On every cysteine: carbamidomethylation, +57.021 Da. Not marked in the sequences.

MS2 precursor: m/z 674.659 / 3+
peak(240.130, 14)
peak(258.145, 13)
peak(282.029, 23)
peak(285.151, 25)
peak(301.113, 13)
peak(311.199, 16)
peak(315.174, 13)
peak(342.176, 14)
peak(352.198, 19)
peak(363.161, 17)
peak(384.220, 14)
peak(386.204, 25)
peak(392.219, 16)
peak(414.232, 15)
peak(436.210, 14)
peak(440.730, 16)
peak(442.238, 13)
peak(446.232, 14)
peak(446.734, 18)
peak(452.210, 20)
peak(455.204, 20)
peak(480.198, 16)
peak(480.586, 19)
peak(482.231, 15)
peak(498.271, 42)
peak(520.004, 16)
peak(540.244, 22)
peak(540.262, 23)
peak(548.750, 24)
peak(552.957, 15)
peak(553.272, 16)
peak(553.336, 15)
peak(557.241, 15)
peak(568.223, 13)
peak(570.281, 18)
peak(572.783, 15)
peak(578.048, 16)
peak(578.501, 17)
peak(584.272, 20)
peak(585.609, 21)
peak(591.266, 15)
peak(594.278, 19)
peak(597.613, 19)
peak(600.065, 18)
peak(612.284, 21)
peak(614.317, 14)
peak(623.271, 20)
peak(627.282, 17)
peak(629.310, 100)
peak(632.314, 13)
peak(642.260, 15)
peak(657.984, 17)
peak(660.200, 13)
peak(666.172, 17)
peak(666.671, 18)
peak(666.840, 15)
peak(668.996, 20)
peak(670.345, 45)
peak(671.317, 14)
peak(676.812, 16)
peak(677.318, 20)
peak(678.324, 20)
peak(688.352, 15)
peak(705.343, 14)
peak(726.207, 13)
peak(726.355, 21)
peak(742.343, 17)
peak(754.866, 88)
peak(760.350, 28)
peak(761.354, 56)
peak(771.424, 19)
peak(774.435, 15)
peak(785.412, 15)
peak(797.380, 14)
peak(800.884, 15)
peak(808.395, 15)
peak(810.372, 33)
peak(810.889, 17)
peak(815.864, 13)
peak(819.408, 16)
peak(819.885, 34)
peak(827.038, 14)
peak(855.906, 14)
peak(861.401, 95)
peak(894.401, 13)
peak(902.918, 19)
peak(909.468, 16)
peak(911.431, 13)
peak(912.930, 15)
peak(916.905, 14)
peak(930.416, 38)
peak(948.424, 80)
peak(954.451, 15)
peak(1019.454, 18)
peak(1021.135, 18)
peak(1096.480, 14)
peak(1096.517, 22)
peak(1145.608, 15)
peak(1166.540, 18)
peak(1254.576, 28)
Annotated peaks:
- 498.271: y4+
- 629.310: y5+ +M
- 760.350: y6+ +M
- 861.401: y7+ +T
- 948.424: y8+ +S
- 1166.540: y10+ +AF
- 627.282: y11++ +S
- 676.812: y12++ +V
- 726.355: y13++ +V
- 754.866: y14++ +G
- 911.431: y17++ +NAQ
- 386.204: b4+
- 670.345: b7+ +QGV
- 612.284: y5-NH3+
- 742.343: y6-H2O+
- 930.416: y8-H2O+
- 810.372: y15-NH3++
- 902.918: y17-NH3++
- 553.272: b6-H2O+
- 909.468: b10-H2O+
- 668.996: precursor-NH3+++
- 285.151: int(QGV)
- 384.220: int(QGVV)
- 455.204: int(MSVH)
- 677.318: y12++ isotope
Candidate: LSNAQGVVSAFSTMMSVHR (0.99)
Chemical formula: C85H140N26O27S2 | Calculated monoisotopic mass: 2020.9823 Da | Cleavages seen: 12 of 18 | Observed mass: 2020.955 Da

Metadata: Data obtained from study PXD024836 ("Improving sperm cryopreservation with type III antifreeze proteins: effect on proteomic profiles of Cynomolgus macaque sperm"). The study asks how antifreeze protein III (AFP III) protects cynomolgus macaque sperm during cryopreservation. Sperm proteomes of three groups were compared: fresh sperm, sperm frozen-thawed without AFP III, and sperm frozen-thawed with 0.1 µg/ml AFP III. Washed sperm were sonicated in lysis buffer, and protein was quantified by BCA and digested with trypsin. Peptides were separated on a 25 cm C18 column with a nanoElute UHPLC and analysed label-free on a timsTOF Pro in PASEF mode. Conditions of this sample: organism: Macaca fascicularis; material: sperm. The digestion used trypsin. Data acquired on timsTOF Pro.